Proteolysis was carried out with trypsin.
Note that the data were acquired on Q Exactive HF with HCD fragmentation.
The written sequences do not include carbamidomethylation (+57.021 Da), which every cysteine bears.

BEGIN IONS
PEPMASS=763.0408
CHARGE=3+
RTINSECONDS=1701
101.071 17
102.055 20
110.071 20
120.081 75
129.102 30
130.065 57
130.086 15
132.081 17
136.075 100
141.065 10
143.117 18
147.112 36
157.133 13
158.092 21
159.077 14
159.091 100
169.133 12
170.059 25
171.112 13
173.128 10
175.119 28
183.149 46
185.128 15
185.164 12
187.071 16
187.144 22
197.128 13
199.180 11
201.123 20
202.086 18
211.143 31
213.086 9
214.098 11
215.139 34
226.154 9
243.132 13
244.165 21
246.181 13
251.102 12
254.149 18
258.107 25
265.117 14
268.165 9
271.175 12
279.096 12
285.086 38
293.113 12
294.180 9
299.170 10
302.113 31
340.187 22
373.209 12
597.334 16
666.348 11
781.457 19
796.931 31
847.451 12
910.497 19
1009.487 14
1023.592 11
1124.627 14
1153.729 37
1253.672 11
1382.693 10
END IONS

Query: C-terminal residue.
K (lysine).

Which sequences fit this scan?
WDYETPLEETLEALHDVVK - 99%

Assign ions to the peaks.
y1 147.112
y2 246.181
y3²⁺ 173.128
y5 597.334
y5²⁺ 299.170
y7 781.457
y8 910.497
y9 1023.592
y10 1124.627
y11 1253.672
y14²⁺ 796.931
y15²⁺ 847.451
b2 302.113
y1-H2O 129.102
y1-NH3 130.086
internal PLE 340.187
imm. E 102.055
imm. H 110.071
imm. Y 136.075
imm. W 159.091

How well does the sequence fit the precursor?
Calculated m/z 763.0425 implies an error of -2.2 ppm.

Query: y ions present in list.
y1, y2, y3, y5, y7, y8, y9, y10, y11, y14 and y15.

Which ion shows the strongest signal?
What appears at m/z 136.075 is imm. Y, namely the immonium ion of tyrosine.

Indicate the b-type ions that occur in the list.
b2.